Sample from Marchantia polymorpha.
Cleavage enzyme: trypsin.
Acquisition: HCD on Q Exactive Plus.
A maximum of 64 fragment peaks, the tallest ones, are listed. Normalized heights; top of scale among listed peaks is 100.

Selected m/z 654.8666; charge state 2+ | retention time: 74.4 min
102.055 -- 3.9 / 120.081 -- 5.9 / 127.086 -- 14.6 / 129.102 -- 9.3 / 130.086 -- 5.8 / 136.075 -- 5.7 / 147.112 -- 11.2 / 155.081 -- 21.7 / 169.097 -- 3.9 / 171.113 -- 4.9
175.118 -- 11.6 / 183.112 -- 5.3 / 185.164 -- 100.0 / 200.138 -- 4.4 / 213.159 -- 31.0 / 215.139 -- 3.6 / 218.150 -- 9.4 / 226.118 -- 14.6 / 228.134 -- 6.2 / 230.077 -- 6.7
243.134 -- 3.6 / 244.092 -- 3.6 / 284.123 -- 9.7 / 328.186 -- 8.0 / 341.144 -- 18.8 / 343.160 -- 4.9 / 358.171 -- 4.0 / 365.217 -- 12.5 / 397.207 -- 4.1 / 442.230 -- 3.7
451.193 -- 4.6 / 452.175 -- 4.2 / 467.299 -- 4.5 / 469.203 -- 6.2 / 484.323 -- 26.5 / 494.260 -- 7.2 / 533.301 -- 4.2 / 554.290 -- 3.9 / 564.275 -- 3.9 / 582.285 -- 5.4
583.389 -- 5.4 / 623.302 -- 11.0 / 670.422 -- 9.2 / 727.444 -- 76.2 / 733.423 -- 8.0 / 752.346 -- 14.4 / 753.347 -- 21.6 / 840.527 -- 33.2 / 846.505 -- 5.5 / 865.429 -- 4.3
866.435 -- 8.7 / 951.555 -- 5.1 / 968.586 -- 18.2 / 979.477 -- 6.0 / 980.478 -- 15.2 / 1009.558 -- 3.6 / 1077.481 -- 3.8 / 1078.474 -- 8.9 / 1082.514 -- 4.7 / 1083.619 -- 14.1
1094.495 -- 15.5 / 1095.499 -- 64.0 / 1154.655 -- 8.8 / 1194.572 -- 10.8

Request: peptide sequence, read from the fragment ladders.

With m/z 654.8666 and charge 2+, the precursor has a neutral mass of 1307.719 Da.

y series from the C-terminal end, starting value H2O + H+ (19.018):
y1 175.118: +156.100 = R
y? 484.323: +309.205 = an unresolved gap
y? 583.389: +99.066 = V
y? 670.422: +87.033 = S
y? 727.444: +57.022 = G
y? 840.527: +113.083 = L/I
y? 968.586: +128.059 = Q
y? 1083.619: +115.033 = D
y? 1154.655: +71.036 = A
Subtracting the last y ion from MH+: 154.07 = possibly G + P

Start at 1.007 (a proton) and follow the b series from the N-terminus:
b2 155.081: +154.074 = possibly G + P
b3 226.118: +71.037 = A
b4 341.144: +115.026 = D
b5 469.203: +128.059 = Q
b6 582.285: +113.082 = L/I

Combined: [154.074]ADQLGSV[309.205]R. These steps give only the mass of each gap. L stands for leucine or isoleucine, which have the same mass.

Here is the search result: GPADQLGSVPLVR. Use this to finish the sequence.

GP weighs 154.074, for the gap of 154.074.
PLV weighs 309.205, for the gap of 309.205.
Calculated mass 1307.720 Da; observed 1307.719 Da.

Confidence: 0.99
Matched peaks: {"175.118": "y1", "484.323": "y4", "583.389": "y5", "670.422": "y6", "727.444": "y7", "840.527": "y8", "968.586": "y9", "1083.619": "y10", "1154.655": "y11", "155.081": "b2", "226.118": "b3", "341.144": "b4", "469.203": "b5", "582.285": "b6", "467.299": "y4-NH3", "951.555": "y9-NH3", "533.301": "y10-H2O^2", "451.193": "b5-H2O", "452.175": "b5-NH3", "564.275": "b6-H2O", "127.086": "a2", "554.290": "a6", "284.123": "int PAD"}
Probable second peptide in the scan: LVDNLEEEFAK (2+), giving y1 147.112, b2 213.159, y2 218.150, b3 328.186, y3 365.217, b4 442.230, y4 494.260, y5 623.302, y6 752.346, y7 865.429, y8 979.477, y9 1094.495